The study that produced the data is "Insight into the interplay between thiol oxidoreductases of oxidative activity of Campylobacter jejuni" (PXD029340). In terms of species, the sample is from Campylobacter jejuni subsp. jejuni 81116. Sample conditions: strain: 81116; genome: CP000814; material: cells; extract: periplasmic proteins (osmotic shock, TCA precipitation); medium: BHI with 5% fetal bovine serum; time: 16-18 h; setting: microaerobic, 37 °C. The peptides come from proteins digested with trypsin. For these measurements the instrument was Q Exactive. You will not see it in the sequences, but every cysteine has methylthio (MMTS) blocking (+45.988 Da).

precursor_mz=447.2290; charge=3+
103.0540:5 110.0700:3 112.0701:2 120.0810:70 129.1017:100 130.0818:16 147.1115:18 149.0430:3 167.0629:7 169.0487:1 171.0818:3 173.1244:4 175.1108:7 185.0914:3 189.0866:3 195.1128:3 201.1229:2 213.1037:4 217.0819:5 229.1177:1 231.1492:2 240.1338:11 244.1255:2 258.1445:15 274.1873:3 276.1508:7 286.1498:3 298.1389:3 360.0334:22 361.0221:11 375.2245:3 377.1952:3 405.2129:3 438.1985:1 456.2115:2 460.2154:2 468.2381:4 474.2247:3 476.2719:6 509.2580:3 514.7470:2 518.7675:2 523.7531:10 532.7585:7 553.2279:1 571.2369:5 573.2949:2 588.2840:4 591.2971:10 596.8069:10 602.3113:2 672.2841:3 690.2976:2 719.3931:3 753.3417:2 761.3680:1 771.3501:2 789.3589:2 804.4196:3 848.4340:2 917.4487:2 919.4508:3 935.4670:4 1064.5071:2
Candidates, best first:
* FKESEKDTVEK | 0.99
Modifications: none
Formula: C58H94N14O22
Theoretical neutral mass: 1338.6667 Da
Precursor mass error: -1.1 ppm
Intensity explained: 65%
Bond coverage: 9 of 10
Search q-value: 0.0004
Taxon: Campylobacter jejuni
Observed mass: 1338.665 Da
Order not fixed by the main ion series: K2-E3
Assignments:
mz,ion
129.10,y1-H2O
120.08,immonium F
147.11,y1
258.14,y2-H2O
596.81,y10²⁺
523.75,b9-H2O²⁺
591.30,y5
276.15,y2
532.76,b9²⁺
476.27,y4
217.08,internal ES
935.47,y8
468.24,y8²⁺
588.28,b10-H2O²⁺
474.22,b8-H2O²⁺
719.39,y6
405.21,b3
189.09,internal ES-CO
375.22,y3
917.45,y8-H2O
573.29,y5-H2O
201.12,internal TV
848.43,y7
229.12,internal VE